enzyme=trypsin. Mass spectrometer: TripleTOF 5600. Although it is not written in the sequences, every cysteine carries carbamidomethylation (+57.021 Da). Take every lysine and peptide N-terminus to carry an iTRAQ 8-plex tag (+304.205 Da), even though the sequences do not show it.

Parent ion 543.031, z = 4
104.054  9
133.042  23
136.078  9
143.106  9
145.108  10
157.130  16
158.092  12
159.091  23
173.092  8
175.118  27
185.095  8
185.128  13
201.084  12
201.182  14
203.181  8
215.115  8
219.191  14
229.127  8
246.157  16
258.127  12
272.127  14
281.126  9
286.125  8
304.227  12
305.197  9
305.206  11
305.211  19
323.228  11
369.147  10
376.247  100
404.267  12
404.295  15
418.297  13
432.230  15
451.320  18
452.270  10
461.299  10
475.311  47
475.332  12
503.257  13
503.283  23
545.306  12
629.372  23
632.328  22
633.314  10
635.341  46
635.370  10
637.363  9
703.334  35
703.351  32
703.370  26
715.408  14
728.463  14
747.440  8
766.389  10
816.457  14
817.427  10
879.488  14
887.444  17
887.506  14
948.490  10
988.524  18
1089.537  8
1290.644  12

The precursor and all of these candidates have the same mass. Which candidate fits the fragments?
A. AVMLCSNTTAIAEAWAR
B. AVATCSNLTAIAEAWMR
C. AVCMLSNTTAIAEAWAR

Candidate C, AVCMLSNTTAIAEAWAR.

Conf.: confident
Peak identities: 175.118 [y1]; 246.157 [y2]; 432.230 [y3]; 632.328 [y5]; 703.351 [y6]; 988.524 [y9]; 1290.644 [y12]; 376.247 [b1]; 475.311 [b2]; 635.341 [b3]; 766.389 [b4]; 879.488 [b5]; 158.092 [y1-NH3]; 229.127 [y2-NH3]; 948.490 [b6-H2O]; 173.092 [int TA]; 185.128 [int AI]; 104.054 [M immonium]; 133.042 [C(cam) immonium]; 159.091 [W immonium]; 305.211 [cleaved tag]